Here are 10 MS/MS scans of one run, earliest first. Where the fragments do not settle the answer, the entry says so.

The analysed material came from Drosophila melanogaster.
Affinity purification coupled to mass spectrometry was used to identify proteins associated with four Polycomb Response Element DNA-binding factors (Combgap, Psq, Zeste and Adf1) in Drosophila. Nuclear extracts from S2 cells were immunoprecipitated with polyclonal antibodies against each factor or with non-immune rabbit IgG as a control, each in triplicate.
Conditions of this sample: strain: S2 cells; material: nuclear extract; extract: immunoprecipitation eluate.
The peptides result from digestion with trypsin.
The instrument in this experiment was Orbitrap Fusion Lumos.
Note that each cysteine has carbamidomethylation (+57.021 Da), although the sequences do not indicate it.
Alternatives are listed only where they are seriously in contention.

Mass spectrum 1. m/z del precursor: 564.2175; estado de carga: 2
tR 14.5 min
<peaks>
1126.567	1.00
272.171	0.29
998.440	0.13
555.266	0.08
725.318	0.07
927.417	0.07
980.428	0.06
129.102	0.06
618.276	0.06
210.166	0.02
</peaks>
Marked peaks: [(272.17, "y2"), (618.28, "y5")]
Possible sequences:
  NM(+15.99)M(+15.99)TACDPR (55%)

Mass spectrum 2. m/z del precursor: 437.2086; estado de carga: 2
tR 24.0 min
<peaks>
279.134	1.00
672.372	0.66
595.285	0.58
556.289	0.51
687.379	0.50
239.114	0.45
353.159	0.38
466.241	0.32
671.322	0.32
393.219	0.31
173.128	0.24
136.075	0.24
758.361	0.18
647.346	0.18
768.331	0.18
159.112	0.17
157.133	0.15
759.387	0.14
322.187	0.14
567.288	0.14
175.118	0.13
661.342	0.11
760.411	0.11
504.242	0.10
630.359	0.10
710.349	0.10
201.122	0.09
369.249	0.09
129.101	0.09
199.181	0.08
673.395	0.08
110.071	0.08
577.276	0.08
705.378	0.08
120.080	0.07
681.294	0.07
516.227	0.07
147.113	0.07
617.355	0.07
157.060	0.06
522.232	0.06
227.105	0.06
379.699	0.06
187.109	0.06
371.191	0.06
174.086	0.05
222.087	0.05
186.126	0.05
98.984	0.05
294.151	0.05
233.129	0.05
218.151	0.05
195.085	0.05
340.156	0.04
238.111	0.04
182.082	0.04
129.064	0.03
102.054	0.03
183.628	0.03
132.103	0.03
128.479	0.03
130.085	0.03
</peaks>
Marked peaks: no assignments
Possible sequences: unknown

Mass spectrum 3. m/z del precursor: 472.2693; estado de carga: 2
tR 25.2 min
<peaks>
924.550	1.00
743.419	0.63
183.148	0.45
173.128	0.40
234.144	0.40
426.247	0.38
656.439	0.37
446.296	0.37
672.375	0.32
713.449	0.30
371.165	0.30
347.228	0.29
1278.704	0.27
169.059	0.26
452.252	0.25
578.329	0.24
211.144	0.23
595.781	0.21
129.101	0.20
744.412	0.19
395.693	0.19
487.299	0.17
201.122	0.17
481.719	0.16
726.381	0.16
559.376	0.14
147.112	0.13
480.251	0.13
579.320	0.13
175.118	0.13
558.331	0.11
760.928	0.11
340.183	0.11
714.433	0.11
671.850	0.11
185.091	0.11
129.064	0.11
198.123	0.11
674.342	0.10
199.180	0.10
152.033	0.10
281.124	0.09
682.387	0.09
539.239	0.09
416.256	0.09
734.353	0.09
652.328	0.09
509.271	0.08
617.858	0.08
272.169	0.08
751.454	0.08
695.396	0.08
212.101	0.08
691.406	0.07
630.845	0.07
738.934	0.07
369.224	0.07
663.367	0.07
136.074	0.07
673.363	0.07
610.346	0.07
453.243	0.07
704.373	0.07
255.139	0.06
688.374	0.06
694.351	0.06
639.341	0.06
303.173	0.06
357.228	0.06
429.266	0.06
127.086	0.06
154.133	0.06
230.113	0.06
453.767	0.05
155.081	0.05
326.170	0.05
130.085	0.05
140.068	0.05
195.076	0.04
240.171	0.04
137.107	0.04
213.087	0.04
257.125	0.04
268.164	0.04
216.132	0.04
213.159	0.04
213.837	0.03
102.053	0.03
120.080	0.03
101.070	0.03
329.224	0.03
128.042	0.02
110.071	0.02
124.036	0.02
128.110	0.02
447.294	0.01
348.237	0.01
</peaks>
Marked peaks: [(743.42, "y8"), (173.13, "a2"), (672.38, "y7"), (487.30, "y5"), (201.12, "b2"), (726.38, "y8-NH3"), (175.12, "y1"), (558.33, "y6"), (416.26, "y4"), (303.17, "y3")]
Possible sequences:
  SIANAALAGR (98%)
Modified residues: none | Calculated monoisotopic mass: 942.5247 Da | Share of listed intensity explained: 17% | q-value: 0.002 | Protein: Regulator of gene activity (Rga, Q94547) | Location: 12-21
Likely interfering peptide: QTGPIVISK [z=2] - y1 147.11, b2 230.11, y2 234.14, y3 347.23, y4 446.30, y5 559.38, y7 713.45

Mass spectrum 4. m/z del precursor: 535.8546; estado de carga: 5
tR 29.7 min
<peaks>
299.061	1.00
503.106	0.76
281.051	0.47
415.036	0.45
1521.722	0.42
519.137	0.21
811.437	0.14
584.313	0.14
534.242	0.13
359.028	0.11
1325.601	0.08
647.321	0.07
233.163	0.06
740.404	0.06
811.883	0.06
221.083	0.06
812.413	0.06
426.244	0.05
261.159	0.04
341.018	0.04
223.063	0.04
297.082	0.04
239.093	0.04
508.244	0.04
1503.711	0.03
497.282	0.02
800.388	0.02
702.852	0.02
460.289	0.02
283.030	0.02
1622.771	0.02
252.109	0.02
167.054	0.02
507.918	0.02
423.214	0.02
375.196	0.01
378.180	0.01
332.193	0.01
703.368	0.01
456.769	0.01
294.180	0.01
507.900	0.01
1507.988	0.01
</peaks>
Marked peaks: no assignments
Possible sequences: unknown

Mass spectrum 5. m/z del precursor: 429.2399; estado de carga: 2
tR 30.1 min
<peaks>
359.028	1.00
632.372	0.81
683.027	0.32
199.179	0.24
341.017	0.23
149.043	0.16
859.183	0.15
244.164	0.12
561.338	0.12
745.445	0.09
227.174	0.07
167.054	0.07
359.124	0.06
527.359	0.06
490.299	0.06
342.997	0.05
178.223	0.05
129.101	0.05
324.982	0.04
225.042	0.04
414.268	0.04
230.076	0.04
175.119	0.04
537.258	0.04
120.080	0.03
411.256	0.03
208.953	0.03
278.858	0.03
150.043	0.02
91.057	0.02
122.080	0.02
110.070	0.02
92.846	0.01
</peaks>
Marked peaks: [(244.16, "y2"), (527.36, "y5"), (129.10, "y1-H2O"), (414.27, "y4"), (230.08, "b2")]
Possible sequences:
  DNTLGLPK (75%)

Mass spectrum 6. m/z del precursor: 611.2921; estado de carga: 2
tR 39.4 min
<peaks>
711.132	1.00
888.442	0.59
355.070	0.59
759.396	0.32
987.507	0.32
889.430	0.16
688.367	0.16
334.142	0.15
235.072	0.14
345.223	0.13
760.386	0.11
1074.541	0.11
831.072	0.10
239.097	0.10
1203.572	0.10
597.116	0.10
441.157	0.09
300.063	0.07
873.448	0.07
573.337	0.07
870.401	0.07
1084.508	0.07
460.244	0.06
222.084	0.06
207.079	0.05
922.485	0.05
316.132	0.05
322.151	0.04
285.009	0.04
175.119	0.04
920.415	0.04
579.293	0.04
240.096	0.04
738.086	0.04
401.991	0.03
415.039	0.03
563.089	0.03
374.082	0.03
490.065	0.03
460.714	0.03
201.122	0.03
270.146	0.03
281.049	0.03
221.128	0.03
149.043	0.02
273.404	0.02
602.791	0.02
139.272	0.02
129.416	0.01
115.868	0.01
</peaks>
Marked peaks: no assignments
Possible sequences: no peptide assigned

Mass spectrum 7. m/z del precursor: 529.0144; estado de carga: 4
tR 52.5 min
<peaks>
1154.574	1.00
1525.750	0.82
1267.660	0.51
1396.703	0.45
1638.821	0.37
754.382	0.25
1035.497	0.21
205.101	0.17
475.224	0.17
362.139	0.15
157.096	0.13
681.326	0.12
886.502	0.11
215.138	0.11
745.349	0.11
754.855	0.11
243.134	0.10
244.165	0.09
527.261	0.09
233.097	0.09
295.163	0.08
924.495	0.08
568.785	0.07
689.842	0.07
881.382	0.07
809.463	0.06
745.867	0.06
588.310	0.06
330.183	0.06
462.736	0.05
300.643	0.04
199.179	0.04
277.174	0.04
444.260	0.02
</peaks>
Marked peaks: [(1154.57, "y9"), (1525.75, "y12"), (1267.66, "y10"), (1396.70, "y11"), (1638.82, "y13"), (754.38, "y12-H2O^2"), (205.10, "a2"), (475.22, "b4"), (362.14, "b3"), (215.14, "internal LT"), (754.86, "y12-NH3^2"), (243.13, "internal EL"), (527.26, "y8^2"), (233.10, "b2"), (924.50, "y7"), (568.79, "y9-H2O^2"), (689.84, "y11-H2O^2"), (809.46, "y6"), (588.31, "b5")]
Possible sequences:
  TMELIEELTEDKENYKK (99%)
Modified residues: none | Calculated monoisotopic mass: 2112.0297 Da | Share of listed intensity explained: 79% | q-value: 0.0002 | Protein: Heat shock protein 83 (Hsp83, P02828) | Location: 405-421

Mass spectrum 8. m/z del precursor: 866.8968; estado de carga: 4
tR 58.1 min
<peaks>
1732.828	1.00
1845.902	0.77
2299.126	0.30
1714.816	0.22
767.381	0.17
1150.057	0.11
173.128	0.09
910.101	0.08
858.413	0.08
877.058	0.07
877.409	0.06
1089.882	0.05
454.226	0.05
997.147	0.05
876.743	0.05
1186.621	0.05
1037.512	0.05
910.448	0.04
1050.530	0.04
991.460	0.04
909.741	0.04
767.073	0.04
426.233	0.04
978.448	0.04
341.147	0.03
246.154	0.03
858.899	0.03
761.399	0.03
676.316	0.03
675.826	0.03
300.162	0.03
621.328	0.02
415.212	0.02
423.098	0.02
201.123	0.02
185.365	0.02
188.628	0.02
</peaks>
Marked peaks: no assignments
Possible sequences: unassigned

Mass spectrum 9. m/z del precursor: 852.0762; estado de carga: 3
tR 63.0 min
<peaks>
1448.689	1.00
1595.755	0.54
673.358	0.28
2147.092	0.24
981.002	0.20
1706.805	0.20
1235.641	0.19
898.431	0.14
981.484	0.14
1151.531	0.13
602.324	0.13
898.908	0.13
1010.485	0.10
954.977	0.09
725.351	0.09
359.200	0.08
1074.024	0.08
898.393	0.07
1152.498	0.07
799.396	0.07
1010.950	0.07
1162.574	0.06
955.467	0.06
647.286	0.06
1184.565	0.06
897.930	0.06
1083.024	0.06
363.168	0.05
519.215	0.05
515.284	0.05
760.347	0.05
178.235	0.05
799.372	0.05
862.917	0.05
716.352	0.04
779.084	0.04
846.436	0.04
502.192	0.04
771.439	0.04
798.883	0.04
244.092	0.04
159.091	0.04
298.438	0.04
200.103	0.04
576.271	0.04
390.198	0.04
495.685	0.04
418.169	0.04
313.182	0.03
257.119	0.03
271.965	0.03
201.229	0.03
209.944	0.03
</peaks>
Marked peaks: [(1448.69, "y14"), (1595.76, "y15"), (1706.81, "y16-NH3"), (1151.53, "y11"), (1074.02, "y20-NH3^2"), (647.29, "b6"), (897.93, "y17^2"), (519.22, "b5"), (502.19, "b5-NH3"), (244.09, "b3"), (200.10, "internal AQ"), (576.27, "y11^2")]
Possible sequences:
  AGDFQQLAQFPSLGGGHFTFGSER (90%)
Modified residues: none | Calculated monoisotopic mass: 2553.2037 Da | Share of listed intensity explained: 42% | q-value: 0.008 | Protein: Apoptosis and caspase activation inhibitor, isoform A (Aven, Q9VYK8) | Location: 111-134

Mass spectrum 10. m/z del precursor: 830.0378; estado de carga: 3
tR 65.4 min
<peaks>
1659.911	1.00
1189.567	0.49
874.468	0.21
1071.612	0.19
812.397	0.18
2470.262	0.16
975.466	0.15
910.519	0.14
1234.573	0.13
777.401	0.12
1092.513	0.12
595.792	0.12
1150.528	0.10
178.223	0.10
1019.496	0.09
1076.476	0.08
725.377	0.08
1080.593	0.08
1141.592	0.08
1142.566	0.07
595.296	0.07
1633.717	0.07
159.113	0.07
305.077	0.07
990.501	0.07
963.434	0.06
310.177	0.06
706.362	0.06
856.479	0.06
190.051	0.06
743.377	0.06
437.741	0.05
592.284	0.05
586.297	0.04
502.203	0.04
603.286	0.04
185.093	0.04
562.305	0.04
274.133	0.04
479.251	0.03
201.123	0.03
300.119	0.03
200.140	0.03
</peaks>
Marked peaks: no assignments
Possible sequences: not identified